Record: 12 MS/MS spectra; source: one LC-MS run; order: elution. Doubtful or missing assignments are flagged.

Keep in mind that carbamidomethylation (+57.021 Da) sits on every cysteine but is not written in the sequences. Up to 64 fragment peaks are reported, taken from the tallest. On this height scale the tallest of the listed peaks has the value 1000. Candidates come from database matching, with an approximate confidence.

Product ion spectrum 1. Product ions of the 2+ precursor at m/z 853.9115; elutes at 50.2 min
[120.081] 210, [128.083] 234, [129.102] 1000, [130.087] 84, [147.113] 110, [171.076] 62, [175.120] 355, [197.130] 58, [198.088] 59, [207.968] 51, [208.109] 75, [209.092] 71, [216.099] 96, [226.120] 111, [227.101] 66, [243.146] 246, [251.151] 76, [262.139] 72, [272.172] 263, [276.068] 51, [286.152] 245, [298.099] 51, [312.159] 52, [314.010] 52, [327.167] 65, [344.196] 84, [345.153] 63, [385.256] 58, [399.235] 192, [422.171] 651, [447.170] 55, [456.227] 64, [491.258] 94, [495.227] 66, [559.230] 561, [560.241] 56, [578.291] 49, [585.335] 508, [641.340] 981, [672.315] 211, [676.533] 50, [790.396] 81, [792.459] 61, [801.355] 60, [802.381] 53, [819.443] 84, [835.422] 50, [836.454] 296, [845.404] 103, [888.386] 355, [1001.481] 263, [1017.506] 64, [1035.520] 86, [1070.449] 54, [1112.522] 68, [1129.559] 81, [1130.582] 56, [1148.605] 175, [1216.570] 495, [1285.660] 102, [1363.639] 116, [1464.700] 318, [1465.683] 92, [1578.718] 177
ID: KNTFSQLSELHCDK (99%)
Calculated monoisotopic mass: 1705.8094 Da
Explained intensity: 59%
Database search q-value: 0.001
Order not shown by the fragments: none
What each peak is:
120.08 imm F
129.10 y1-H2O+
130.09 y1-NH3+
147.11 y1+
198.09 int NT-H2O
216.10 int NT
226.12 b2-NH3+
243.15 b2+
251.15 int LH
262.14 y2+
276.07 int CD
298.10 int HC
327.17 b3-NH3+
344.20 b3+
422.17 y3+
491.26 b4+
559.23 y4+
578.29 b5+
672.32 y5+
801.36 y6+
819.44 b7+
845.40 precursor-NH3++
888.39 y7+
1001.48 y8+
1017.51 b9-H2O+
1035.52 b9+
1112.52 y9-NH3+
1130.58 b10-H2O+
1148.61 b10+
1216.57 y10+
1285.66 b11+
1363.64 y11+
1464.70 y12+
1578.72 y13+

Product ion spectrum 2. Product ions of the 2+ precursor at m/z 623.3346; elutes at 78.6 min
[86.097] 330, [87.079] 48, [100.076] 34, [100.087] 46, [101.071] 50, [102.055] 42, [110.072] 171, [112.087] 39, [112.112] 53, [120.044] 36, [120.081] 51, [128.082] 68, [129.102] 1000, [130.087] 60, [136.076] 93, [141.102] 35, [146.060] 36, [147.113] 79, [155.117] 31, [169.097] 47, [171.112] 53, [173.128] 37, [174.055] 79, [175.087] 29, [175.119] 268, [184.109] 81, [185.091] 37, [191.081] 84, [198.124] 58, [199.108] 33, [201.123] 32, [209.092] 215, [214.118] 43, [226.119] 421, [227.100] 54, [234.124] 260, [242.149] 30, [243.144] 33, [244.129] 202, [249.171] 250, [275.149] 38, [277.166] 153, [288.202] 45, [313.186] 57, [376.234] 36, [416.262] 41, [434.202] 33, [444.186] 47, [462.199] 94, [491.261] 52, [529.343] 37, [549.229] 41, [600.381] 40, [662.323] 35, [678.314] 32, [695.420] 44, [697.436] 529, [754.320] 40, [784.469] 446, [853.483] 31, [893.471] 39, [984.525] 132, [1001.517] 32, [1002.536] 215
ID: DKW[Dioxidation]SPALQIR (90%)
Calculated monoisotopic mass: 1244.6513 Da
Explained intensity: 47%
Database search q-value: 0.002
Order not shown by the fragments: D1-K2
What each peak is:
86.10 imm L/I
101.07 imm Q
112.09 imm R-NH3
141.10 int PA-CO
169.10 int PA
175.12 y1+
185.09 int SP
226.12 b2-H2O+
227.10 b2-NH3+
242.15 int LQ
244.13 b2+
288.20 y2+
313.19 int ALQ
416.26 y3+
434.20 a3+
444.19 b3-H2O+
462.20 b3+
529.34 y4+
549.23 b4+
600.38 y5+
697.44 y6+
784.47 y7+
984.53 y8-H2O+
1002.54 y8+

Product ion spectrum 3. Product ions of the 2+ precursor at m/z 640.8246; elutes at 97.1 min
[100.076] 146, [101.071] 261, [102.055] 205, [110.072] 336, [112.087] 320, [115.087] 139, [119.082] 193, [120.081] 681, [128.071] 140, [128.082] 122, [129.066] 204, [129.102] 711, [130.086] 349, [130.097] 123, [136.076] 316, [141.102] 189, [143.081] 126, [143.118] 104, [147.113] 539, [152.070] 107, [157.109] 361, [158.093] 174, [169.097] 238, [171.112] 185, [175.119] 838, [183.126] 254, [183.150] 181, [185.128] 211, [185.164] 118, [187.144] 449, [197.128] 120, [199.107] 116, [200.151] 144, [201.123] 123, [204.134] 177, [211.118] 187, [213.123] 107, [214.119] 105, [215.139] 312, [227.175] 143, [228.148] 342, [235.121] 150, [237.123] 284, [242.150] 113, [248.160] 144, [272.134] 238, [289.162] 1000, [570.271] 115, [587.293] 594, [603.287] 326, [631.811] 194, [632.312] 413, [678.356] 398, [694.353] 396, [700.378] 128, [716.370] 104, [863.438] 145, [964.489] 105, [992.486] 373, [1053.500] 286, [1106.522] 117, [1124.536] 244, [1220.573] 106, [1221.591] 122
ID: RAP[Oxidation]FDLFENR (30%)
What each peak is:
102.06 imm E
112.09 imm R-NH3
120.08 imm F
157.11 y1-H2O+
158.09 y1-NH3+
175.12 y1+
200.15 a2+
211.12 b2-NH3+
228.15 b2+
272.13 y2-NH3+
289.16 y2+
603.29 b5+
631.81 precursor-H2O++
632.31 precursor-NH3++
678.36 y5+
716.37 b6+
863.44 b7+
964.49 a8+
992.49 b8+
1053.50 y8+
1106.52 b9+
1124.54 y9+

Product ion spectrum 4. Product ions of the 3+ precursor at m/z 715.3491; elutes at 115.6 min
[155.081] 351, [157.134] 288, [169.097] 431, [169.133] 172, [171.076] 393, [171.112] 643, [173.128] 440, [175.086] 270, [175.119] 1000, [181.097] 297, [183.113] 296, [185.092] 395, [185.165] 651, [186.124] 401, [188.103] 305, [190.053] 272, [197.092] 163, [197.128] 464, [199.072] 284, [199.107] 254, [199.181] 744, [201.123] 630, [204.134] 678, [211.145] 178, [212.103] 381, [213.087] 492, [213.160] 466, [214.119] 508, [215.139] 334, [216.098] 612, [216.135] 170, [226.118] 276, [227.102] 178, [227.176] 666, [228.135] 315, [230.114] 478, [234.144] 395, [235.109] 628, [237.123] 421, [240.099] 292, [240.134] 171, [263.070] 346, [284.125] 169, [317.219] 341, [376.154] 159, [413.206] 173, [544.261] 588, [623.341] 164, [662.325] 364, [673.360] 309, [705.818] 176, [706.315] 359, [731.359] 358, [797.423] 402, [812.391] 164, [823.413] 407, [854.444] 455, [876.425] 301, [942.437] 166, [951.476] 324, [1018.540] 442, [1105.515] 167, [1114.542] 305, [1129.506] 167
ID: QTTVANSQQAYQEAFEISK picked at isotope +1 (90%)
Calculated monoisotopic mass: 2142.0229 Da
Explained intensity: 15%
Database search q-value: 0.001
Protein's organism: Taeniopygia guttata
Order not shown by the fragments: Q1-T2, T3-A10, E13-A14, F15-I17, S18-K19
What each peak is:
212.10 b2-H2O+
213.09 b2-NH3+
216.14 y2-H2O+
230.11 b2+
234.14 y2+
413.21 b4-NH3+
623.34 y5+
812.39 b8-H2O+
823.41 y7+
951.48 y8+
1114.54 y9+

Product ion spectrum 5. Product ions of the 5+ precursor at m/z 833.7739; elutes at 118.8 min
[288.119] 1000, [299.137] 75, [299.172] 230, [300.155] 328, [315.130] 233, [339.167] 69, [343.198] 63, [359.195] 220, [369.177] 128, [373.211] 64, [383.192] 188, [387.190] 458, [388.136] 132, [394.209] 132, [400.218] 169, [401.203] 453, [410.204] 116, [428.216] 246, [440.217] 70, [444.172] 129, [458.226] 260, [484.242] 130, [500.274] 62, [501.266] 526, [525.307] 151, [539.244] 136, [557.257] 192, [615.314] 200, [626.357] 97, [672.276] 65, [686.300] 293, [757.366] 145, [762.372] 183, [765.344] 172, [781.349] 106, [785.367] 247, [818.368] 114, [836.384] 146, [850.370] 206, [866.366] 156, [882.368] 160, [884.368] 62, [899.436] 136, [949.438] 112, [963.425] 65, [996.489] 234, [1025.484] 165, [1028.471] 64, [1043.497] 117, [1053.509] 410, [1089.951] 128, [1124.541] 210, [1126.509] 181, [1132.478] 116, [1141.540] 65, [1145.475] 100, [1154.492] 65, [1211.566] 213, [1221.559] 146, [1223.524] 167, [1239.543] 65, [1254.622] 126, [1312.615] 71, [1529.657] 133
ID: VTGEITGLADGEHGFHVHEFGDNTN[Deamidated]GCTSAGPHFNPEQK (75%); or VTGEITGLADGEHGFHVHEFGDN[Deamidated]TNGCTSAGPHFNPEQK (5%)
What each peak is (first sequence):
288.12 int TGE
300.16 int GEI
343.20 int TGLA
359.20 a4+
369.18 b4-H2O+
387.19 b4+
401.20 int TGEI
484.24 y4-NH3+
500.27 b5+
501.27 y4+
615.31 y5+
762.37 y6+
765.34 y14++
899.44 y7+
996.49 y8+
1053.51 y9+
1089.95 y20++
1124.54 y10+
1145.48 y21-H2O++
1154.49 y21++
1211.57 y11+
1312.62 y12+
1529.66 y14+

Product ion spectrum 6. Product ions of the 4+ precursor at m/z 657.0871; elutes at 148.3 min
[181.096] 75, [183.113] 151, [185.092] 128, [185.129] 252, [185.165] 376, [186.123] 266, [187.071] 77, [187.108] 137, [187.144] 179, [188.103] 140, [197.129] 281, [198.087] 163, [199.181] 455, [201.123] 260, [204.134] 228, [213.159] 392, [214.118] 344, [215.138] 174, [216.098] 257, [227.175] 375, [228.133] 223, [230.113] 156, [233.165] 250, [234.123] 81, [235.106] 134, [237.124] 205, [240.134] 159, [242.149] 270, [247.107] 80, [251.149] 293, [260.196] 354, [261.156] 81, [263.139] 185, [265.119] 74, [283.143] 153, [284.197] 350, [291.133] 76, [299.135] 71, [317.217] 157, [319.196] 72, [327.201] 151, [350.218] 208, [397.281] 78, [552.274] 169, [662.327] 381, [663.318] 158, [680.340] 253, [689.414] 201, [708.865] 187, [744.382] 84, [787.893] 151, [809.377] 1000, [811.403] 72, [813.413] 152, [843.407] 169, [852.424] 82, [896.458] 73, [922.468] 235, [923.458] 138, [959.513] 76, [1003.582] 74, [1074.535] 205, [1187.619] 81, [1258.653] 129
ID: IHVSDQELQSASAALDDGRLEELK picked at isotope +1 (90%); or IHVSDQELQ[Deamidated]SASAALDDGRLEELK (5%)
Calculated monoisotopic mass: 2623.3089 Da
Explained intensity: 34%
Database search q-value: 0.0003
Protein's organism: Taeniopygia guttata
Order not shown by the fragments: I1-H2, S4-D5, S12-A13, D17-E22, L23-K24
What each peak is (first sequence):
230.11 int ASA
251.15 b2+
260.20 y2+
350.22 b3+
552.27 b5+
662.33 b6-H2O+
663.32 b6-NH3+
680.34 b6+
708.87 y13++
744.38 y14++
787.89 y15++
809.38 b7+
843.41 y16-NH3++
922.47 b8+
959.51 y8+
1074.54 y9+
1187.62 y10+
1258.65 y11+

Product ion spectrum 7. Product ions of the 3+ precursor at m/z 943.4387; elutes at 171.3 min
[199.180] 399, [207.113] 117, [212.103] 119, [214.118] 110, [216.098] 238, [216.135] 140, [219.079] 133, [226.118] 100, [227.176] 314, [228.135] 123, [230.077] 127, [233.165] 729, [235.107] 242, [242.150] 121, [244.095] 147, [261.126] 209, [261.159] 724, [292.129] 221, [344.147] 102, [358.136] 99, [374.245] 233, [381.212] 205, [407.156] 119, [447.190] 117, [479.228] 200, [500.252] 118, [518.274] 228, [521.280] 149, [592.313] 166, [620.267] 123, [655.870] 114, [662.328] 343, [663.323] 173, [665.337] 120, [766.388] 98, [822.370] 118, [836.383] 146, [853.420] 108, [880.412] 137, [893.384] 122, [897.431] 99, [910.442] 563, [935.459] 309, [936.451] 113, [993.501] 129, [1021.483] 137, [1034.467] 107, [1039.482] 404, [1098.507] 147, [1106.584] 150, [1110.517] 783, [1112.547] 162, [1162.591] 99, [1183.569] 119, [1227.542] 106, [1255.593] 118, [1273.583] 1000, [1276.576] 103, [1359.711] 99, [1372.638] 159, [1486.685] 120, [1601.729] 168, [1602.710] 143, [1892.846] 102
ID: LFLM[Oxidation]ADEVYQDNVYAEGSTFHSFK picked at isotope +1 (99%)
Calculated monoisotopic mass: 2826.2847 Da
Explained intensity: 71%
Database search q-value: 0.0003
Protein's organism: Taeniopygia guttata
Order not shown by the fragments: L1-F2, D6-E7, S22-K24
What each peak is:
207.11 int YA-CO
214.12 int NV
216.10 int QD-CO
219.08 int M[Oxidation]A
230.08 int DN
233.17 a2+
235.11 int YA
244.10 int QD
261.13 int LM[Oxidation]
261.16 b2+
292.13 int YQ
344.15 int DEV
358.14 int QDN
374.25 b3+
381.21 y3+
407.16 int YQD
447.19 int LM[Oxidation]AD
479.23 int FLM[Oxidation]A
500.25 y4-H2O+
518.27 y4+
521.28 b4+
592.31 b5+
665.34 y5+
766.39 y6+
836.38 b7+
853.42 y7+
910.44 y8+
935.46 b8+
1021.48 y9-H2O+
1039.48 y9+
1098.51 b9+
1110.52 y10+
1227.54 y21++
1255.59 y11-H2O+
1273.58 y11+
1372.64 y12+
1486.69 y13+
1601.73 y14+
1892.85 y16+

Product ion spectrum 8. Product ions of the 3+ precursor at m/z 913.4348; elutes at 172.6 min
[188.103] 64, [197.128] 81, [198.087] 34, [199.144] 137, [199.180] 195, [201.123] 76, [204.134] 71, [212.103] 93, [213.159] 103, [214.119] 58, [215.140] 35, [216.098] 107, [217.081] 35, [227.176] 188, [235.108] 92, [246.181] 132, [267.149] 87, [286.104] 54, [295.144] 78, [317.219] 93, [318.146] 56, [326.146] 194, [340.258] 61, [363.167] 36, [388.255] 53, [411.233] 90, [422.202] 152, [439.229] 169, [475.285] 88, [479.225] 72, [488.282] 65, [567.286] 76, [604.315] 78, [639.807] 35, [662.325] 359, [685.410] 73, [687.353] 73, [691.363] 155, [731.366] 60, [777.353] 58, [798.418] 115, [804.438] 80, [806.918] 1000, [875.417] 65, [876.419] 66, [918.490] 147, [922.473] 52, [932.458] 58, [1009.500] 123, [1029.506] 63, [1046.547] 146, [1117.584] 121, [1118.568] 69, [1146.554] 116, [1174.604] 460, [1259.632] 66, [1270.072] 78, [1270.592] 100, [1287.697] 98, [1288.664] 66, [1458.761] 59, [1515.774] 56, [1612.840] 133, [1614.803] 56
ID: VVSSEEEDIDFDIIHNANDTFTVK picked at isotope +1 (90%)
Calculated monoisotopic mass: 2736.2766 Da
Explained intensity: 12%
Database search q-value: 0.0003
Protein's organism: Taeniopygia guttata
Order not shown by the fragments: S3-I9, D10-I13, N16-T22, V23-K24
What each peak is:
199.14 b2+
246.18 y2+
439.23 y8-H2O++
875.42 y15++
1009.50 y9+
1146.55 y10+
1259.63 y11+
1270.07 y22++

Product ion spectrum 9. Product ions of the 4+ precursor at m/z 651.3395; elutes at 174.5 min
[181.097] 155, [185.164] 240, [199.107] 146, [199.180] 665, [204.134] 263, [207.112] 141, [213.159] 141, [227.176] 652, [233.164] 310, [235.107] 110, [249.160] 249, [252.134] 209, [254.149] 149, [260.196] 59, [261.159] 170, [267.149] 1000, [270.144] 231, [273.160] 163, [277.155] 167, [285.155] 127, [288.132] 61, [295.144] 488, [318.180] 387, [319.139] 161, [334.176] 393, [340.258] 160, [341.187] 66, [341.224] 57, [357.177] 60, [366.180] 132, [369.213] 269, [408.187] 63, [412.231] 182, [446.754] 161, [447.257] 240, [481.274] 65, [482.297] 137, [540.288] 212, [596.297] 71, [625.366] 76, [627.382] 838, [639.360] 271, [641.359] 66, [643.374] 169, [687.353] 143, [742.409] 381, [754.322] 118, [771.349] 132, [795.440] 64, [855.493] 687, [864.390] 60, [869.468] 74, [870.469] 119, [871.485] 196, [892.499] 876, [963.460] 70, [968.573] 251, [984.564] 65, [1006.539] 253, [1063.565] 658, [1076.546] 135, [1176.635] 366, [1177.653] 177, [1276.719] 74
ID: FFASFGNLSSPTAVLGNPK[Formyl]VQAHGK (90%)
Calculated monoisotopic mass: 2601.3340 Da
Explained intensity: 43%
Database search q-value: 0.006
Order not shown by the fragments: S4-N7, L8-V14, G24-K25
What each peak is:
204.13 y2+
252.13 int PTA-H2O
267.15 a2+
270.14 int PTA
285.16 int GNL
295.14 b2+
319.14 int FGN
341.19 y3+
357.18 int SPTA
366.18 b3+
369.21 int PTAV
412.23 y4+
446.75 y8++
481.27 int PK[Formyl]VQ
482.30 int PTAVL
540.29 y5+
639.36 y6+
754.32 b7-NH3+
771.35 b7+
795.44 y7+
892.50 y8+
1006.54 y9+
1063.57 y10+
1176.64 y11+

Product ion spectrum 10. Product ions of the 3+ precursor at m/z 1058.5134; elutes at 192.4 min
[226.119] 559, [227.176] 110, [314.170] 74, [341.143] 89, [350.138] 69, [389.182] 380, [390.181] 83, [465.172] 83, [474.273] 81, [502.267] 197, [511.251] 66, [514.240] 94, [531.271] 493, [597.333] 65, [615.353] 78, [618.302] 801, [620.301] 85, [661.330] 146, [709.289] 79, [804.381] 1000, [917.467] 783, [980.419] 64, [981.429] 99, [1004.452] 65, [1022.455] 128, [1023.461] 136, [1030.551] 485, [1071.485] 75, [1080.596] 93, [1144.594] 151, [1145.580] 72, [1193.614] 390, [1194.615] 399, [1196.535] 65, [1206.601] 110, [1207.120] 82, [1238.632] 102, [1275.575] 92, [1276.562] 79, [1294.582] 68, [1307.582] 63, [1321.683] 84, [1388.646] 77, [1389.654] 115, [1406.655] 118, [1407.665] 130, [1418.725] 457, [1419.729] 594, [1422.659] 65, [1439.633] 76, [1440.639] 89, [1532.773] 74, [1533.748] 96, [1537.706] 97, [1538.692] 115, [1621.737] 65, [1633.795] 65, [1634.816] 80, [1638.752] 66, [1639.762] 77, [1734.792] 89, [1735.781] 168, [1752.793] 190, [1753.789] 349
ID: TVFDSFPDQVAIQLN[Deamidated]DTHPAMAIPELM[Oxidation]R (20%); or TVFDSFPDQVAIQLNDTHPAMAIPELM[Oxidation]R picked at isotope +1 (20%); or TVFDSFPDQVAIQ[Deamidated]LNDTHPAMAIPELM[Oxidation]R (10%); or TVFDSFPDQ[Deamidated]VAIQLNDTHPAMAIPELM[Oxidation]R (5%)
What each peak is (first sequence):
597.33 y5-CH4SO+
661.33 y5+
1144.59 y10+

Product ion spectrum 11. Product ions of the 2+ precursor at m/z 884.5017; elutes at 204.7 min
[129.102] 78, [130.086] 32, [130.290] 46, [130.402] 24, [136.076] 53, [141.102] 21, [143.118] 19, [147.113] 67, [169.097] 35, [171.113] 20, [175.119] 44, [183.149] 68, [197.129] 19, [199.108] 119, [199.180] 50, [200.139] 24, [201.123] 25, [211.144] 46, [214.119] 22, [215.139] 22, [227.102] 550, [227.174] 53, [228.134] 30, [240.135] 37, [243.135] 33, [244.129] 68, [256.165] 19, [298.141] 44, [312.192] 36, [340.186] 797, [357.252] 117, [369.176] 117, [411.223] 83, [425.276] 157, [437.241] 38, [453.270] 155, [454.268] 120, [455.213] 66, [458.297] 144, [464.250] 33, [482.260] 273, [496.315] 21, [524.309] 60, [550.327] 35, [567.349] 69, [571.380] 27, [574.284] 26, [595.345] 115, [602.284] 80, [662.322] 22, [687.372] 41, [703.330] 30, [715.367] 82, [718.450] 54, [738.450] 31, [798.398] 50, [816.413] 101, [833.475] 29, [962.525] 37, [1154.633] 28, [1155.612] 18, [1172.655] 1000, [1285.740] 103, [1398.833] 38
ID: AAPELIPIEDFITPLK picked at isotope +1 (99%)
Calculated monoisotopic mass: 1765.9866 Da
Explained intensity: 69%
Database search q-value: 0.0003
Protein's organism: Taeniopygia guttata
Order not shown by the fragments: A1-P3, P7-I8, P14-L15
What each peak is:
129.10 y1-H2O+
130.09 y1-NH3+
147.11 y1+
240.14 b3+
298.14 int APE
312.19 int ITP
340.19 int PEL
357.25 y3+
369.18 b4+
411.22 int APEL
425.28 int ITPL
453.27 int PELI
454.27 a5+
455.21 int PIED
458.30 y4+
464.25 b5-H2O+
482.26 b5+
550.33 int PELIP
567.35 a6+
571.38 y5+
595.35 b6+
602.28 int PIEDF
715.37 int PIEDFI
718.45 y6+
833.48 y7+
962.53 y8+
1154.63 y10-H2O+
1172.66 y10+
1285.74 y11+
1398.83 y12+

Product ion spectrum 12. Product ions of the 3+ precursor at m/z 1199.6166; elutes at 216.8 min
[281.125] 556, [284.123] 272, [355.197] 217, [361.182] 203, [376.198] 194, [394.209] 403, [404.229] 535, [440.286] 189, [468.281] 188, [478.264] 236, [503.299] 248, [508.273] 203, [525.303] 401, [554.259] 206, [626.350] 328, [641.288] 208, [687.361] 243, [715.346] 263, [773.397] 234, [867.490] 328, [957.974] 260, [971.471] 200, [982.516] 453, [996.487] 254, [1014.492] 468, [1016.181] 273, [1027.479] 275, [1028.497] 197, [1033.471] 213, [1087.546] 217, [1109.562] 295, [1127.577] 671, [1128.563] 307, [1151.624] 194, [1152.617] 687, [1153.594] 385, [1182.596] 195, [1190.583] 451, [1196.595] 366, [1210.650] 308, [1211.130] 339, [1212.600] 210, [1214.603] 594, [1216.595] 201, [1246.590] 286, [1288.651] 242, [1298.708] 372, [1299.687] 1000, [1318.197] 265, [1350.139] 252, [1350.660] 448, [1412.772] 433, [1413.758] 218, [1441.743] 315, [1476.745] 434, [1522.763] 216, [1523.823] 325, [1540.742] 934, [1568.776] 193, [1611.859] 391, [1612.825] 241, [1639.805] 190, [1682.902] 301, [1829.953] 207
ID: LPSGLSCPTTLSPEGAAQFAAQIFGLN[Deamidated]NHLVWAK (90%); or LPSGLSCPTTLSPEGAAQFAAQIFGLNN[Deamidated]HLVWAK (5%)
Calculated monoisotopic mass: 3595.8133 Da
Explained intensity: 47%
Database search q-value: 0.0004
Protein's organism: Taeniopygia guttata
Order not shown by the fragments: L1-G4, S6-C7, P8-T10, P13-A16, A21-Q22, G25-L26, N28-L30, W32-K34
What each peak is (first sequence):
284.12 int PEG
355.20 b4+
404.23 y3+
440.29 a5+
468.28 b5+
503.30 y4+
554.26 int PEGAAQ
715.35 b7+
867.49 y7+
982.52 y8+
996.49 b10-H2O+
1014.49 b10+
1109.56 b11-H2O+
1127.58 b11+
1152.62 y10+
1196.60 b12-H2O+
1214.60 b12+
1299.69 y11+
1412.77 y12+
1441.74 y27++
1523.82 y13-NH3+
1568.78 b16+
1611.86 y14+
1612.83 y30-H2O++
1639.81 b17+
1682.90 y15+
1829.95 y16+

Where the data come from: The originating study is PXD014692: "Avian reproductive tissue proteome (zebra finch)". The sample under study is from Taeniopygia guttata. The sample: run type: fraction series; extract: RIPA buffer protein extract, SDS-PAGE in-gel tryptic digest. The protease here was trypsin. The instrument was Q Exactive, and the fragmentation method was HCD.